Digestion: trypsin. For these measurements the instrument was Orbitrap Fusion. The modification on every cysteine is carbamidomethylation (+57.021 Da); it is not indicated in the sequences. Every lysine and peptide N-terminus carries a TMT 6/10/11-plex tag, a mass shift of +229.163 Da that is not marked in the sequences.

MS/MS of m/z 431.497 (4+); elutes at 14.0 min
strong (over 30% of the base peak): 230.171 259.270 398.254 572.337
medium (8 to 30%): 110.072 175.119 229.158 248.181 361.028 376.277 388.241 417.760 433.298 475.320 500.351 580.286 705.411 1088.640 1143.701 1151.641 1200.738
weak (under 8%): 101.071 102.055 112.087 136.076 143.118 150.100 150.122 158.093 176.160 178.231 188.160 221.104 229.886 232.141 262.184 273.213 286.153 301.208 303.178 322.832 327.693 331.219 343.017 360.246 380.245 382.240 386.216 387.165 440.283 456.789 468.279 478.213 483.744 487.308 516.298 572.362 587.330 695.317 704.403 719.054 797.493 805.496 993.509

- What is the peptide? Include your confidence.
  {"ARN(+0.98)KVN(+0.98)NYQR": "98%"}

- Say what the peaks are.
  - imm. Q, 101.071
- imm. R-NH3, 112.087
- imm. Y, 136.076
- y_1-NH3, 158.093
- y_1, 175.119
- b_2²⁺, 229.158
- intact tag, 230.171
- a_1, 273.213
- y_2-NH3, 286.153
- b_1, 301.208
- y_2, 303.178
- b_2-NH3, 440.283
- b_4-NH3²⁺, 456.789
- b_3, 572.337
- int. N(+0.98)KV, 572.362
- y_4, 580.286
- y_5, 695.317
- b_6, 1143.701
- y_7, 1151.641

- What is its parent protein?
  Vegetative catalase (katA, P26901), residues 357 to 366.

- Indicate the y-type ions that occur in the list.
  y1, y2, y4, y5 and y7.

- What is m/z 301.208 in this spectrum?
  m/z 301.208, ion b_1, the first residue (A), charge 1+.